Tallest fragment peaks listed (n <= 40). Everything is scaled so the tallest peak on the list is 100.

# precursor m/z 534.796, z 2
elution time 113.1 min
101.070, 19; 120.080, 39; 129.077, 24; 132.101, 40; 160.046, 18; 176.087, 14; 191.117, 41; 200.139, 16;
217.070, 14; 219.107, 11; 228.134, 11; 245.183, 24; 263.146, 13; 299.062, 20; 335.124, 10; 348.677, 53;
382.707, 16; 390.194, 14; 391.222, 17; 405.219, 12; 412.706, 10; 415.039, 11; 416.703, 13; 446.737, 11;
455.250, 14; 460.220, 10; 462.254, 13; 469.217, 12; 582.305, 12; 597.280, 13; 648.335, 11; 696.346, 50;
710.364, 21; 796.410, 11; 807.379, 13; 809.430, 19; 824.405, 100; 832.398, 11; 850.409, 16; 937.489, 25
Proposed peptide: GAPSHFLNIL - 65%
Neutral mass: 1067.577 Da
Labelled peaks: 101.070: a2 | 120.080: imm(F) | 132.101: y1 | 245.183: y2 | 412.706: b8^2+ | 462.254: y8-NH3^2+ | 469.217: internal-PSHF | 582.305: internal-PSHFL | 597.280: b6 | 696.346: internal-PSHFLN | 710.364: b7 | 796.410: a8 | 807.379: b8-NH3 | 824.405: b8 | 937.489: b9

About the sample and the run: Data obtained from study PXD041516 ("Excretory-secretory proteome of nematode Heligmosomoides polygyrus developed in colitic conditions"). Species sampled: Heligmosomoides polygyrus bakeri. Conditions of this sample: material: excretory-secretory products; time: L4 stage (6 days post infection). Peptides were produced with trypsin as the protease. Mass spectrometer used: LTQ Orbitrap Elite.